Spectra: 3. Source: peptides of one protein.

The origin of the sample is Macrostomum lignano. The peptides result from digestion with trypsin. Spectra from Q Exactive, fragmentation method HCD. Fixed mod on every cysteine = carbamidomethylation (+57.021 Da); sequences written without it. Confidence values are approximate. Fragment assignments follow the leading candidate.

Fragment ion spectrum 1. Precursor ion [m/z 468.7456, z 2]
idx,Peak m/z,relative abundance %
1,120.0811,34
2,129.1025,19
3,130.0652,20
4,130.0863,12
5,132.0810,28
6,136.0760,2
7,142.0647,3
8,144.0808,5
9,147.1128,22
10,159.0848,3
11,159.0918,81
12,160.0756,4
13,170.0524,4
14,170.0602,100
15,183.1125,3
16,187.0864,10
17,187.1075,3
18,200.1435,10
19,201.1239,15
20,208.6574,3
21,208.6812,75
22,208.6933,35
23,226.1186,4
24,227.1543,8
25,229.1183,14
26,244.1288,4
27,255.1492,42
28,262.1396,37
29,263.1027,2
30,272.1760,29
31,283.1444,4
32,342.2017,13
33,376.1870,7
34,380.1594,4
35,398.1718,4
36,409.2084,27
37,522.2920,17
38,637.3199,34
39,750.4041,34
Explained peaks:
y1 +K	147.1128
y2 +D	262.1396
y3 +F	409.2084
y4 +L	522.2920
y5 +D	637.3199
y6 +L	750.4041
y1-H2O	129.1025
y1-NH3	130.0863
y2-H2O	244.1288
a2	272.1760
int. LD-CO	201.1239
int. LD	229.1183
int. FD	263.1027
int. LDL	342.2017
int. DLF	376.1870
F immonium	120.0811
W immonium	159.0918
Top hit: WLDLFDK, 99%

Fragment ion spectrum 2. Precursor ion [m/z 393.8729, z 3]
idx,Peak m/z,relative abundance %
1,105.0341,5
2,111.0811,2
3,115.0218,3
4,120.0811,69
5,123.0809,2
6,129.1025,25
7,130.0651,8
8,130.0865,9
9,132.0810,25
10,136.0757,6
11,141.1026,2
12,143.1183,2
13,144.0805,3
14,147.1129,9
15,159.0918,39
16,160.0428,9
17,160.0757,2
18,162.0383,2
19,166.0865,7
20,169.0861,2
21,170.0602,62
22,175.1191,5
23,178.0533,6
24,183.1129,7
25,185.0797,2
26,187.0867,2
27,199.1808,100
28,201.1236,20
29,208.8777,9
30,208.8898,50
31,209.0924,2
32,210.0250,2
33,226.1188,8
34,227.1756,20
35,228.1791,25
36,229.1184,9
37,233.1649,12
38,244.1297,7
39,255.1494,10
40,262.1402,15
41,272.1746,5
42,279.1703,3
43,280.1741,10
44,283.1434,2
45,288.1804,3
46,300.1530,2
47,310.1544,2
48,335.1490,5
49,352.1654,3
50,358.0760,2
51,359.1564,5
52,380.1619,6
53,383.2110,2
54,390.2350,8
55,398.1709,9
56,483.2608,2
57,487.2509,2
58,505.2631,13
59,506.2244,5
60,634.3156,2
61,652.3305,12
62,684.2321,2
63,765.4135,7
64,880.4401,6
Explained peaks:
y1 +K	147.1129
y2 +D	262.1402
y3 +K	390.2350
y4 +D	505.2631
y5 +F	652.3305
y6 +L	765.4135
y6^2	383.2110
y7 +D	880.4401
y1-H2O	129.1025
y1-NH3	130.0865
y2-H2O	244.1297
y4-H2O	487.2509
y5-H2O	634.3156
a2	272.1746
int. DKD	359.1564
int. FDKD	506.2244
F immonium	120.0811
W immonium	159.0918
Top hit: WLDLFDKDK, 99%

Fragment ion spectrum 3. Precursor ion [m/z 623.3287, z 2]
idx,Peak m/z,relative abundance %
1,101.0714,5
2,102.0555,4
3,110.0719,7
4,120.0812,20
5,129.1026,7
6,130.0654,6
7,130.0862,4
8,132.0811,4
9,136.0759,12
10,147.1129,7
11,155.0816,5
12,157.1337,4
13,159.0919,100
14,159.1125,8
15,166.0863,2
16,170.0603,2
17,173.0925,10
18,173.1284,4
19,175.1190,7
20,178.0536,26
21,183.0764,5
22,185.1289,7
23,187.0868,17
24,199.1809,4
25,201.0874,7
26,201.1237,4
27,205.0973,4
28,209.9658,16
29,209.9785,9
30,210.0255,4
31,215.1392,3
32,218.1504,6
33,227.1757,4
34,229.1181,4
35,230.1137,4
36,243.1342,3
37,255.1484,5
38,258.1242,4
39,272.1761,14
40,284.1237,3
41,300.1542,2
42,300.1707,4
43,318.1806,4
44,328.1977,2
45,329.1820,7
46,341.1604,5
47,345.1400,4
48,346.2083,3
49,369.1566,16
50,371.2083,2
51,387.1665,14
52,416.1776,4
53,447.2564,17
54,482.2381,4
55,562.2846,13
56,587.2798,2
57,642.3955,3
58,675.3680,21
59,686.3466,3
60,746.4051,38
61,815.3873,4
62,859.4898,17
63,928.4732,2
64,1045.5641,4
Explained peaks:
y1 +K	147.1129
y2 +A	218.1504
y3 +Q	346.2083
y4 +T	447.2564
y5 +D	562.2846
y6 +I	675.3680
y7 +A	746.4051
y8 +L	859.4898
y9 +W	1045.5641
b2 +EA	201.0874
b3 +W	387.1665
y1-H2O	129.1026
y1-NH3	130.0862
y2-NH3	201.1237
y3-H2O	328.1977
y3-NH3	329.1820
b2-H2O	183.0764
b3-H2O	369.1566
b4-H2O	482.2381
a1	102.0555
a2	173.0925
int. LA-CO	157.1337
int. LA	185.1289
int. ID	229.1181
int. TQ	230.1137
int. AW	258.1242
int. WL-CO	272.1761
int. AID	300.1542
int. WL	300.1707
int. DTQ	345.1400
int. AWL	371.2083
int. DTQA	416.1776
Q immonium	101.0714
W immonium	159.0919
Top hit: EAWLAIDTQAK, 99%

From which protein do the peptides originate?
EF-hand domain-containing protein (BOX15_Mlig027993g1, A0A267H2Z4).

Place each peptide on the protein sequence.
EAWLAIDTQAK (6-16), WLDLFDK (41-47), WLDLFDKDK (41-49).

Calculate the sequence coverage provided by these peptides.
Out of 172 residues, 20; that is 12%.